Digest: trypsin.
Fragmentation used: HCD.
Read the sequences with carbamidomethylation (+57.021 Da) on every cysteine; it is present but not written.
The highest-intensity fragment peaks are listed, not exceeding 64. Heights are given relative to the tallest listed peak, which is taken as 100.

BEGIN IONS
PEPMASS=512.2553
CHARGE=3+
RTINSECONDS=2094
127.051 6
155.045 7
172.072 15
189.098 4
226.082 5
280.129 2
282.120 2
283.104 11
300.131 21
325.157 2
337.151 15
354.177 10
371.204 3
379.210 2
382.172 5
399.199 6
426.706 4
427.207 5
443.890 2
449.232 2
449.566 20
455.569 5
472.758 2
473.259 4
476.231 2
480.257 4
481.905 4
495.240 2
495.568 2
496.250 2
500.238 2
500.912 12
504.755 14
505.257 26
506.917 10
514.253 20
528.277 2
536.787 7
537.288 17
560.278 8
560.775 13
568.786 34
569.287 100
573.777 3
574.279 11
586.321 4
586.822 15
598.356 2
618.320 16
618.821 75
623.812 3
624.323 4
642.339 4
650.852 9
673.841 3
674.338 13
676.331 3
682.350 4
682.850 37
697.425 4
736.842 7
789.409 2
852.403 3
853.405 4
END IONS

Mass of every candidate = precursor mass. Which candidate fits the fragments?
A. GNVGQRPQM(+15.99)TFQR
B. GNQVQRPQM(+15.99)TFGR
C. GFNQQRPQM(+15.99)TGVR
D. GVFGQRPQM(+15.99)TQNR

Selected: B, GNQVQRPQM(+15.99)TFGR. b and y ions that find a matching peak: 2 for A, 11 for B, 1 for C and 1 for D.

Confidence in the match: 99%
Fragment ions:
- b2-NH3, 155.045
- b2, 172.072
- b3-H2O, 282.120
- b3-NH3, 283.104
- b3, 300.131
- a4, 371.204
- y3, 379.210
- b4-NH3, 382.172
- b4, 399.199
- y7^2, 426.706
- y8-CH4SO^2, 472.758
- y4, 480.257
- y8^2, 504.755
- y9-CH4SO^2, 536.787
- y9-NH3^2, 560.278
- y9^2, 568.786
- y10-CH4SO^2, 586.321
- y10^2, 618.320
- y11-NH3^2, 673.841
- y11^2, 682.350
- y7, 852.403